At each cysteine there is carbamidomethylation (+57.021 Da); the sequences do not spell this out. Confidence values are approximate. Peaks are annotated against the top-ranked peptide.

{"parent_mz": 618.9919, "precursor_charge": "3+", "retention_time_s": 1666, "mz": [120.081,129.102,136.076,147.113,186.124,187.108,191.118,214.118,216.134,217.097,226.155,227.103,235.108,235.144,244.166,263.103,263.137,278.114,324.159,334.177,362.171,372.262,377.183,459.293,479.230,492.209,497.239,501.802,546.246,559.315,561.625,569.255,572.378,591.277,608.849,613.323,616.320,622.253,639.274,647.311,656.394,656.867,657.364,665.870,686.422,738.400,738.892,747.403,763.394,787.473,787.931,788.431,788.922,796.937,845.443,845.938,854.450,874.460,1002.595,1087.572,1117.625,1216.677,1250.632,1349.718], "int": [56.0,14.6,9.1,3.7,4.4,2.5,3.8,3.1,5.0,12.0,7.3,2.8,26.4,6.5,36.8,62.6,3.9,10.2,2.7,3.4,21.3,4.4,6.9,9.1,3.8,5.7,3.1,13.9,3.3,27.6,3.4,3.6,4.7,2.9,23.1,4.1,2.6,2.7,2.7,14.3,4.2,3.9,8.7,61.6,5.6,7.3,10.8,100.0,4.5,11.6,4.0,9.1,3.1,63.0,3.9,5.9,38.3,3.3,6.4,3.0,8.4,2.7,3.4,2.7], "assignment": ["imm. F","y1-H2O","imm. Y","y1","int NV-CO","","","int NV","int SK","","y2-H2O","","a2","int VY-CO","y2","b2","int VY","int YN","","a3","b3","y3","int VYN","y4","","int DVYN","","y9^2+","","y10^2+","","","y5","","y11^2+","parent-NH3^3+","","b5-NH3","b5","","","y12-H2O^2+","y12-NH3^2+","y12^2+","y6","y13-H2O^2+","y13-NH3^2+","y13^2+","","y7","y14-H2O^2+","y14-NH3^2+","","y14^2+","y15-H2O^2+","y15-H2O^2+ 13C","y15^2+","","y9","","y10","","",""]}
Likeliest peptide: FDVYNVDSKTNISKPK - 99%
Modified residues: none; Formula: C83H131N21O27; Calculated monoisotopic mass: 1853.9523 Da; Bonds covered: 14 of 15; Measured neutral mass: 1853.954 Da

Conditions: Sample conditions: run type: standard. Peptide fragmentation: HCD. Source: synthetic peptides.